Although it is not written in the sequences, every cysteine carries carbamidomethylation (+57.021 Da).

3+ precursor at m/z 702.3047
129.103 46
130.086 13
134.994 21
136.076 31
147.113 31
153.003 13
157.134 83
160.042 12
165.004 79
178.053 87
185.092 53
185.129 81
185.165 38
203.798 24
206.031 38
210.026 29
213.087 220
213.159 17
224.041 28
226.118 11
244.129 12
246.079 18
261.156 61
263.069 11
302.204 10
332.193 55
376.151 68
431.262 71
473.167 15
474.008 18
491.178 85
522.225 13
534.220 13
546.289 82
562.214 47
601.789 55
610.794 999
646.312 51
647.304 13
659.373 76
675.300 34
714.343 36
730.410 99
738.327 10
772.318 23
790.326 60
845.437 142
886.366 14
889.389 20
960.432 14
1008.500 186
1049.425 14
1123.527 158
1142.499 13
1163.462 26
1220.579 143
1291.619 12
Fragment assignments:
ion	m/z
y1-H2O	129.103
a2	185.165
b8	714.343
imm. Y	136.076
y1	147.113
y9	1163.462
y6	772.318
b2	213.159
y7	886.366
y8	1049.425
y4	522.225
y1-NH3	130.086
Leading candidate: LVGGGESNPMNYNSYMDEK
Match confidence: 90%
Mods: none
Chemical formula: C88H133N23O33S2
Calculated monoisotopic mass: 2103.8878 Da
Backbone bonds with an ion: 8 of 18
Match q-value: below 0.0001
Source protein: Friend leukemia integration 1 transcription factor (FLI1, Q01543)
Measured neutral mass: 2103.892 Da
Further peaks fit a co-eluting peptide: LAPDYDALDVANK/2 at m/z 702.85, with b2 185.129, y2 261.156, y3 332.193, y4 431.262, y5 546.289, y6 659.373, b6 675.300, y7 730.410, y8 845.437, y9 1008.500, y10 1123.527, y11 1220.579, y12 1291.619

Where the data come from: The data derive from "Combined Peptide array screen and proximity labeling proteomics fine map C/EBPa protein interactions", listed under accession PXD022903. Origin (species): Homo sapiens. Sample details: strain: NB4; material: cells; extract: neutravidin pulldown of biotinylated proteins; method: BioID, label-free DDA, Q Exactive HF-X. Protease used: trypsin. Fragmentation mode: HCD.